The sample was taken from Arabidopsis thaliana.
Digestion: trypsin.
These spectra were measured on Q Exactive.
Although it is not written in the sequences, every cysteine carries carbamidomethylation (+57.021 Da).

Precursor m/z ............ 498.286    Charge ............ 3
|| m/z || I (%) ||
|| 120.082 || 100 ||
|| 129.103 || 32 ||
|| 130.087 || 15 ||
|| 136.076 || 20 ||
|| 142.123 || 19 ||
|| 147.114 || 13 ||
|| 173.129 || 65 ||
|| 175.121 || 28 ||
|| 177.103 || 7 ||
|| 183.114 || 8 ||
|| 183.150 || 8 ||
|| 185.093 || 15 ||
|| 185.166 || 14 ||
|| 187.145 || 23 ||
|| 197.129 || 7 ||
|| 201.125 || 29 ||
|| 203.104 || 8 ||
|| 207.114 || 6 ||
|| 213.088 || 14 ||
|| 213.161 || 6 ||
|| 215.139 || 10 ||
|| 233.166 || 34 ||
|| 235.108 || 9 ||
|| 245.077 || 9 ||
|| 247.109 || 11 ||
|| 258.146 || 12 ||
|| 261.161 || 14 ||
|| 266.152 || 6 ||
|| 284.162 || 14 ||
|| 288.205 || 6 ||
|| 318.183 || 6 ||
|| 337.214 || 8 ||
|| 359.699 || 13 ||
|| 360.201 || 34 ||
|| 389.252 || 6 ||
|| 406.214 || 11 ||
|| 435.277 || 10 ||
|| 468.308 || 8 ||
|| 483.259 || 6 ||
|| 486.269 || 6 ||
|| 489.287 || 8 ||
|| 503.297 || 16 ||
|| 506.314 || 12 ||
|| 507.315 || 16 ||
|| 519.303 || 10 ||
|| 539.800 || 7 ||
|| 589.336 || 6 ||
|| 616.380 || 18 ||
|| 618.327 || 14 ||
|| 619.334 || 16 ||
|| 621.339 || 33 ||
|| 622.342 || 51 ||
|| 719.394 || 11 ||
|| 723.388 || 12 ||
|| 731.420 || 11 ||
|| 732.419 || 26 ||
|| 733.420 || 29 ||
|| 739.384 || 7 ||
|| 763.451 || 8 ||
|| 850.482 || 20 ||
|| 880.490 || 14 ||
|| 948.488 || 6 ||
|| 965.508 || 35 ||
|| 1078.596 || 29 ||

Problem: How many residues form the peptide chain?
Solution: Residues: 13.

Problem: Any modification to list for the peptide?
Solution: No reportable modification.

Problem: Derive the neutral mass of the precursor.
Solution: Take the m/z, subtract 1.00728, multiply what remains by 3, and you get 1491.836 Da.

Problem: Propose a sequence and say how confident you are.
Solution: ITTVLDSFLNNKK
Probability correct: 99%

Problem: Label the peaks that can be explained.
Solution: 147.114 is y1 +K | 389.252 is y3 +NK | 503.297 is y4 +N | 616.380 is y5 +L | 763.451 is y6 +F | 850.482 is y7 +S | 965.508 is y8 +D | 483.259 is y8^2+ | 1078.596 is y9 +L | 539.800 is y9^2+ | 589.336 is y10^2+ +V | 215.139 is b2 +IT | 129.103 is y1-H2O | 130.087 is y1-NH3 | 486.269 is y4-NH3 | 948.488 is y8-NH3 | 197.129 is b2-H2O | 187.145 is a2 | 120.082 is imm(F)